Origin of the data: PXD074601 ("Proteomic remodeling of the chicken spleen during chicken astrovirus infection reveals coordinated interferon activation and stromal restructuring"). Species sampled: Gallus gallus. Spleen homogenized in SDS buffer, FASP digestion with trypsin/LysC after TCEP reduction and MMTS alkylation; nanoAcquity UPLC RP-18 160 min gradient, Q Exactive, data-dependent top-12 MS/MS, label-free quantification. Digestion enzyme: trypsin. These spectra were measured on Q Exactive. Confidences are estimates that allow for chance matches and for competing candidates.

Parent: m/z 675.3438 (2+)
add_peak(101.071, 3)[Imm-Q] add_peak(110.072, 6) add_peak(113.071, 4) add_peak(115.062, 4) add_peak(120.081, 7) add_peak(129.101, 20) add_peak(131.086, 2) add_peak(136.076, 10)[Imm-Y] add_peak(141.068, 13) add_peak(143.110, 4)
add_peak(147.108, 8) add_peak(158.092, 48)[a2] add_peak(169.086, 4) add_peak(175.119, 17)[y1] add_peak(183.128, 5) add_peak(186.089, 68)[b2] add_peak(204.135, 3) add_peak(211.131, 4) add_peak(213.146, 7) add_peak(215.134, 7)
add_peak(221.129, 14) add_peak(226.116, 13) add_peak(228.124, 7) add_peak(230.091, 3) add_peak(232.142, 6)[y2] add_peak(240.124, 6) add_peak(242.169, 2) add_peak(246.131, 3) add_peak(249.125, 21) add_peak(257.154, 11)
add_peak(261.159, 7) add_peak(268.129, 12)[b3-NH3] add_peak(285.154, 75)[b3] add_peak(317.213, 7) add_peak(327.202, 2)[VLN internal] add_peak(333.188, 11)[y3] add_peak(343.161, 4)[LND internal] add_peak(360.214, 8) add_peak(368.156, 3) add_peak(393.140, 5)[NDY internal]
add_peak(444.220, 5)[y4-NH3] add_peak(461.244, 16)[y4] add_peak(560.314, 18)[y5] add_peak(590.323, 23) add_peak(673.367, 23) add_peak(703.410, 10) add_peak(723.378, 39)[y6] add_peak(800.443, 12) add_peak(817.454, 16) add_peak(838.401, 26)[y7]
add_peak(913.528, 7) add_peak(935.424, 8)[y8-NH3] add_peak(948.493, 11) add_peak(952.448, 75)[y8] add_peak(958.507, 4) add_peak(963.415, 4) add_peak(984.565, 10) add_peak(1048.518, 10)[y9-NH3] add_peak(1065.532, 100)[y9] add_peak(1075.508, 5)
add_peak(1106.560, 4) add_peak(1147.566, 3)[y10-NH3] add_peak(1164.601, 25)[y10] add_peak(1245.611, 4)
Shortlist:
- NAVLNDYVQTGR | near certain
Elemental formula: C57H92N18O20; Backbone bonds with an ion: 10 of 11; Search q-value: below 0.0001; Source protein: Chymotrypsin like elastase 3B (CELA3B, A0A8V0YWP8); Position in protein: 180-191; Taxon: Gallus gallus; Neutral mass: 1348.673 Da
Probable second peptide in the scan: TGSGTMNLGGSLTR, charge 2, m/z 676.34; its peaks: y6 590.323, y7 703.410, y8 817.454, y9 948.493, b11 963.415, y11 1106.560